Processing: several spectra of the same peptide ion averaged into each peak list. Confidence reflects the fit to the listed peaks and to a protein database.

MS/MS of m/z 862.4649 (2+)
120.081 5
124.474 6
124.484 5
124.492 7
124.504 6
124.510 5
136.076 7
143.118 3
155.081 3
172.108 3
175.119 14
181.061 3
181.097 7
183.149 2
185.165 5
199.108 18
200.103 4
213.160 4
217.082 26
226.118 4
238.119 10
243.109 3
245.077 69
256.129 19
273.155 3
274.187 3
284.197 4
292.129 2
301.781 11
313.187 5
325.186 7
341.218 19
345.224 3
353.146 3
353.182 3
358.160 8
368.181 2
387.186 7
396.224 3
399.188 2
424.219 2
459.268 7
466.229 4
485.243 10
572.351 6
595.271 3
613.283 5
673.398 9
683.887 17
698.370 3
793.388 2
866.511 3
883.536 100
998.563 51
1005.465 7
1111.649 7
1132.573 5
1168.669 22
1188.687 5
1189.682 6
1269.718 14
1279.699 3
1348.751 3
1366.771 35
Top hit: DELPTGIDPLTLNAVR
Certainty: 0.99
Modifications: none; Elemental formula: C75H126N20O26; Theoretical neutral mass: 1722.9152 Da
Marked peaks: 175.119 y1, 181.097 int PT-H2O, 199.108 int PT, 217.082 a2, 238.119 int PTG-H2O, 245.077 b2, 256.129 int PTG, 274.187 y2, 345.224 y3, 358.160 b3, 387.186 int TGID, 459.268 y4, 572.351 y5, 595.271 b6-H2O, 613.283 b6, 673.398 y6, 683.887 y13++, 866.511 y8-NH3, 883.536 y8, 998.563 y9, 1111.649 y10, 1168.669 y11, 1269.718 y12, 1348.751 y13-H2O, 1366.771 y13

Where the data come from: Sample from Escherichia coli. Fragmentation by HCD.